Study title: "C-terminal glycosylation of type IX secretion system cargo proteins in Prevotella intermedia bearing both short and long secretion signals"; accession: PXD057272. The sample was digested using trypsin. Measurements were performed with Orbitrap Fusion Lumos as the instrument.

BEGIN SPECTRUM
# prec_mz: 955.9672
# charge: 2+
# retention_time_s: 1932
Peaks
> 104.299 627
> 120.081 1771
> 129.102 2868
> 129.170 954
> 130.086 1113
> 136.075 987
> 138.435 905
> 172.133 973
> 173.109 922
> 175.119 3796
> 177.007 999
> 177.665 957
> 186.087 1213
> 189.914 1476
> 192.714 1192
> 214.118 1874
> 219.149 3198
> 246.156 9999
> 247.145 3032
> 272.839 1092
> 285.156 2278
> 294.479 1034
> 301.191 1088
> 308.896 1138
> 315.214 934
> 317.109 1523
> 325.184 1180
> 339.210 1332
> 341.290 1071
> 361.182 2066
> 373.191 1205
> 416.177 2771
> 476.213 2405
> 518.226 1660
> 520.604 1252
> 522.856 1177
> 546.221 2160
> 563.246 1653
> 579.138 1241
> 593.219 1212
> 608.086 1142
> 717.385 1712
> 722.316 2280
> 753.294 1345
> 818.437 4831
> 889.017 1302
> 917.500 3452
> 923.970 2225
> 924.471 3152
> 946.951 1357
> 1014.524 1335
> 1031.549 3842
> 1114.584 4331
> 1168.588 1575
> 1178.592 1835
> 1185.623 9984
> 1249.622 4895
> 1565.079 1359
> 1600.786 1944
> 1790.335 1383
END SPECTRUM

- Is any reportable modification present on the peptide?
  Yes, the peptide has oxidation on M8.

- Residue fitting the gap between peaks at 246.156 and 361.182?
  The gap is 115.026, which matches aspartate (D), residue mass 115.027.

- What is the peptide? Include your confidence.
  1) VFSDNVAM[Oxidation]NVTLKDDAR - 99%

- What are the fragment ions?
  - y_1, 175.119
- y_2, 246.156
- y_3, 361.182
- y_4, 476.213
- y_6, 717.385
- y_7, 818.437
- y_8, 917.500
- y_9, 1031.549
- y_10, 1178.592
- y_11, 1249.622
- b_2, 247.145
- b_5, 563.246
- y_9-NH3, 1014.524
- y_10-CH4SO, 1114.584
- y_11-CH4SO, 1185.623
- y_15-CH4SO, 1600.786
- b_5-NH3, 546.221
- a_2, 219.149
- parent-CH4SO 2+, 923.970
- NV internal, 214.118
- NVA internal, 285.156
- SDN internal, 317.109
- SDNV internal, 416.177
- immonium F, 120.081
- parent-CH4SO 2+ isotope, 924.471

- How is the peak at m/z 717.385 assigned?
  m/z 717.385: y_6, the last 6 residues (LKDDAR), charge 1+.